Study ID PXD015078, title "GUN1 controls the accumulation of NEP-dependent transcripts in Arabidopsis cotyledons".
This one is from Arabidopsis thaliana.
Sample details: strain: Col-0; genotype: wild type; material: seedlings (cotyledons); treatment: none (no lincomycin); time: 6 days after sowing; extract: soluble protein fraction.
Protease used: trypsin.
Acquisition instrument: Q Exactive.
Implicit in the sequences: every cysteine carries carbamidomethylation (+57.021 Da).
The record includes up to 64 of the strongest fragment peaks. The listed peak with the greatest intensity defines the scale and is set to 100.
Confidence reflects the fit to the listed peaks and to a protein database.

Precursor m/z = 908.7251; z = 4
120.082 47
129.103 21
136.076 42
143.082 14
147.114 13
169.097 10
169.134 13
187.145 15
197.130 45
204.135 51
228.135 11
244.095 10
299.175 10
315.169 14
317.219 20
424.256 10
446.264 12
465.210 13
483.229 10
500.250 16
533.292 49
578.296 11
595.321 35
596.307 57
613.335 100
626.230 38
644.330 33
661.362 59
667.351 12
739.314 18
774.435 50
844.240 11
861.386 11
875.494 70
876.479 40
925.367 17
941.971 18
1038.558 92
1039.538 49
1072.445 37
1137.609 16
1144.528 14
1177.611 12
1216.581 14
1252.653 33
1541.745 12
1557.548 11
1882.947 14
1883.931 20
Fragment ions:
y1-H2O: 129.103
imm Y: 136.076
b2: 143.082
y1: 147.114
internal PV-CO: 169.134
internal PV: 197.130
y2: 204.135
internal NI: 228.135
internal AGD: 244.095
internal ANI: 299.175
b4: 315.169
y3: 317.219
internal NIPV: 424.256
y4: 446.264
internal EHPT: 465.210
b6-NH3: 483.229
b6: 500.250
y5: 533.292
b7-H2O: 595.321
b7-NH3: 596.307
b7: 613.335
y6-NH3: 644.330
y6: 661.362
y7: 774.435
y8: 875.494
y9: 1038.558
y10: 1137.609
y11: 1252.653
Candidates:
1. AAATANIPVINAGDGPGEHPTQALLDVYTIQSEIGK (confidence 90%)
Chemical formula: C159H255N43O54 | Calculated mass: 3630.8530 Da | Error: +5.0 ppm | Backbone bonds with an ion: 15 of 35 | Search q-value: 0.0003 | Measured neutral mass: 3630.871 Da | Stretches of unproven order: A3-T4, A5-N6, P8-L25